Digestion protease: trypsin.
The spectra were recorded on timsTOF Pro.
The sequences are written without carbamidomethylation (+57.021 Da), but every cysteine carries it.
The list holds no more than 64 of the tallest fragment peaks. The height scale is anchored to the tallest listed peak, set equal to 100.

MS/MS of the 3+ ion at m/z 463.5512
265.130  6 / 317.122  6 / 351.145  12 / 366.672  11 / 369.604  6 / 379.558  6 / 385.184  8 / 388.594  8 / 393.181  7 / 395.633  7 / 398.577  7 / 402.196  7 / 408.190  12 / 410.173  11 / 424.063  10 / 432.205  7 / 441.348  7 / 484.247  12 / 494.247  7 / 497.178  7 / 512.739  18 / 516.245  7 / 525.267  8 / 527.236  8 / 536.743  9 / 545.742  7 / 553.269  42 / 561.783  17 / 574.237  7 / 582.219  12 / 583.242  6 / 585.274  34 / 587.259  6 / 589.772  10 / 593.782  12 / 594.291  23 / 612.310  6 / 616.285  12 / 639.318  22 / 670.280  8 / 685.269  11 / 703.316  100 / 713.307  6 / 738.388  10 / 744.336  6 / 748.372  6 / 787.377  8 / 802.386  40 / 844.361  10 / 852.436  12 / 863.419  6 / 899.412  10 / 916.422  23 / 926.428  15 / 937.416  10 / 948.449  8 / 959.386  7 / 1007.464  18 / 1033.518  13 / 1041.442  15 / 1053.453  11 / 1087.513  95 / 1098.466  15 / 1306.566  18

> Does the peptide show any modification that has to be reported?
Yes. Modification entry: oxidation on M11.

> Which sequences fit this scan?
AMVGNNVSHAM(+15.99)NK, 99%

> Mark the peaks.
408.190 y3; 616.285 y5; 703.316 y6; 802.386 y7; 916.422 y8; 593.782 y11(2+); 587.259 b6; 639.318 y6-CH4SO; 738.388 y7-CH4SO; 393.181 y7-NH3(2+); 561.783 y11-CH4SO(2+); 585.274 y11-NH3(2+); 385.184 internal VGNN

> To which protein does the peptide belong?
Large ribosomal subunit protein bL28 (rpmB, A5F9Z1), residues 12 to 24.

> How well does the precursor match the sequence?
Calculation gives m/z 463.5518, hence an error of -1.4 ppm.